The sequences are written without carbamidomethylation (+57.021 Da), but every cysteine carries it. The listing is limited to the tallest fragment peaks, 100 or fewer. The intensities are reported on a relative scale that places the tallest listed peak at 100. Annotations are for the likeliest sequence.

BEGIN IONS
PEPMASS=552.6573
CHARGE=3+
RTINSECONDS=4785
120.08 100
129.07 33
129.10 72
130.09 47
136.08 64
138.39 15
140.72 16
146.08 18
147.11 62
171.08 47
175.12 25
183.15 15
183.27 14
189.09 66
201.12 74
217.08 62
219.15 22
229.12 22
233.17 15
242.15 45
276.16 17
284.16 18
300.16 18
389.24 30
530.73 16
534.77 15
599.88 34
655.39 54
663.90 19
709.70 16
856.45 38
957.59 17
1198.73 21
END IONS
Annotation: 147.11 is y1 | 276.16 is y2 | 389.24 is y3 | 957.59 is y8 | 1198.73 is y11 | 599.88 is y11 2+ | 663.90 is y12 2+ | 217.08 is b2 | 129.10 is y1-H2O | 130.09 is y1-NH3 | 655.39 is y12-NH3 2+ | 189.09 is a2 | 242.15 is internal GAI | 300.16 is internal AID
Leading candidate: TDIQGAIDKLLVLEK
Probability: 99%
Competing matches: none
Formula: C74H130N18O24
Theoretical neutral mass: 1654.9505 Da
Matched intensity: 49%
Cleavages seen: 7 of 14
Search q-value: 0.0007
Protein match: PCI domain-containing protein (ASPBRDRAFT_114670, A0A1L9V2S8)
Position in protein: 29-43
Species: Aspergillus brasiliensis
Measured neutral mass: 1654.950 Da
Order taken from the database: T1-D2, G5-I7, D8-V12

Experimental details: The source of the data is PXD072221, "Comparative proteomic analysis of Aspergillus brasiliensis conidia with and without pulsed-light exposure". Sample from Aspergillus brasiliensis CBS 101740. The sample: strain: CBS 101740; material: conidia; treatment: untreated control; dose: 0 J/cm2. For digestion, trypsin was used. The mass spectrometer used for acquisition was Q Exactive HF.